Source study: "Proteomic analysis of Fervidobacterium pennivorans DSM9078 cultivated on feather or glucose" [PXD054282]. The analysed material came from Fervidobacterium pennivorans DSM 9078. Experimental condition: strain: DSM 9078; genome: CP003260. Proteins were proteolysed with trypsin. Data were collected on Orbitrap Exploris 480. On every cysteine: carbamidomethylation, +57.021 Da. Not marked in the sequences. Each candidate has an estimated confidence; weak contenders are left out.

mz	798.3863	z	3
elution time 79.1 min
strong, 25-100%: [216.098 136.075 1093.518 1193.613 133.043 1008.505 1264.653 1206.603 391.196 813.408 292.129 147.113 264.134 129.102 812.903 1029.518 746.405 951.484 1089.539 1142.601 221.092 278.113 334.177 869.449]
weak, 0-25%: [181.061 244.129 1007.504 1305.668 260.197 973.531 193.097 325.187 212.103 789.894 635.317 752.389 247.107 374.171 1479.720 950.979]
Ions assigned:
m/z 147.113: y1 +K
m/z 260.197: y2 +L
m/z 812.903: y14^2+
m/z 869.449: y15^2+ +I
m/z 950.979: y16^2+ +Y
m/z 1089.539: y18^2+ +YN
m/z 216.098: b2 +SQ
m/z 129.102: y1-H2O
m/z 133.043: imm. C(cam)
m/z 136.075: imm. Y
m/z 813.408: y14^2+ M+1
m/z 951.484: y16^2+ M+1
Call: SQYNYISAAECRDEVLAYLK (good)
Modifications: only the fixed ones
Chemical formula: C105H161N27O35S
Monoisotopic mass: 2392.1369 Da
Error: +0.1 ppm
Explained intensity: 38%
Cleavages seen: 6 of 19
From protein: ABC-type nitrate/sulfonate/bicarbonate transport system, periplasmic component (Ferpe_0283, H9UA81)
Protein positions: 270-289
Organism: Fervidobacterium pennivorans
Precursor neutral mass: 2392.137 Da
Likely also present: QYVLSEEIAEM(ox)LR, 2+, precursor 798.90. Ions: b2 292.129, b3 391.196, y5 635.317, y9 1093.518, y10 1206.603, y11 1305.668